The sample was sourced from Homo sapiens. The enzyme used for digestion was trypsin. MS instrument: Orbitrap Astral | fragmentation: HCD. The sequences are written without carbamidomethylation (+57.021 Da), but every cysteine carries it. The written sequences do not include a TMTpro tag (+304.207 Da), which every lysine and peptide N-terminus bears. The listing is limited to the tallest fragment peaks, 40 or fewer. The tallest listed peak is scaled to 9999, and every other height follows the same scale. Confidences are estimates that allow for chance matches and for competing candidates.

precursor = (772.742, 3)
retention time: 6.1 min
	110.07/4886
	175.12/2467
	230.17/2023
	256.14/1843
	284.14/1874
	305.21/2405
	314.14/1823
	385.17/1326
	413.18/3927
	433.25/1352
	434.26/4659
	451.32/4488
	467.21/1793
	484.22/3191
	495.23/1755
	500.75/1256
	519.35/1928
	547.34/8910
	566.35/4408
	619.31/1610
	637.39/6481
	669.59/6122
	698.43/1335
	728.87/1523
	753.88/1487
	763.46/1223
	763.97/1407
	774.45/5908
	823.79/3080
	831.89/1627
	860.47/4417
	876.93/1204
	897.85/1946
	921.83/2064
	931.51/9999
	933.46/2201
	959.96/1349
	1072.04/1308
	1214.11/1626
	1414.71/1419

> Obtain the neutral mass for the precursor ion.
2315.204 Da. Working: subtract the proton mass 1.00728 from the m/z, then multiply by 3.

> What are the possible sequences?
EIPTDAPWEAQHADK [near certain, 99%]

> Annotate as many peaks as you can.
  110.07 H immonium
  256.14 int. PW-CO
  284.14 int. PW
  305.21 whole tag
  314.14 int. PTD
  385.17 int. PTDA
  413.18 int. PWE
  434.26 b1+
  451.32 y1+
  484.22 int. APWE
  519.35 a2+
  547.34 b2+
  566.35 y2+
  637.39 y3+
  728.87 y10++
  774.45 y4+
  860.47 b5+
  876.93 y13-NH3++
  931.51 b6+
  933.46 b14++
  1414.71 b10+

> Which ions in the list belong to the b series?
b1, b2, b5, b6, b10 and b14.